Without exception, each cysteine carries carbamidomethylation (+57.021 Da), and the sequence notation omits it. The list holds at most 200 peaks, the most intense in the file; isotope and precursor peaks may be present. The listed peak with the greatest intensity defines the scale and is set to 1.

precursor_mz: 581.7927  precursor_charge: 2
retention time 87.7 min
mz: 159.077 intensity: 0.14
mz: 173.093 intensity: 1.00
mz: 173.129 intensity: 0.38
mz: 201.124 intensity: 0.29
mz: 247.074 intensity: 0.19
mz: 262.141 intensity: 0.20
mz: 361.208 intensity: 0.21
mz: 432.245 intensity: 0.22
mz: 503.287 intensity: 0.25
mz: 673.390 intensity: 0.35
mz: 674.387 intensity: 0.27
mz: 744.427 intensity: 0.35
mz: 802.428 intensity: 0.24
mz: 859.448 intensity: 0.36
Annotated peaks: 262.141: y(2), 361.208: y(3), 432.245: y(4), 503.287: y(5), 673.390: y(7), 744.427: y(8), 859.448: y(9), 173.093: b(2), 247.074: int MD, 674.387: y(7) iso1
Sequence: TAMDAGIAAVDK
Assignment confidence: 99%
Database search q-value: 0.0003 | Residues the ladder does not order: T1-A2, G6-I7, D11-K12

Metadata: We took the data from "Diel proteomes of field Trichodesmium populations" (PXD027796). Sample details: organism: Trichodesmium; material: colonies of mixed morphology; setting: open ocean surface, subtropical Atlantic; extract: SDS protein extract, tryptic digest. Enzyme used for proteolysis: trypsin. Spectra were acquired on Q Exactive HF.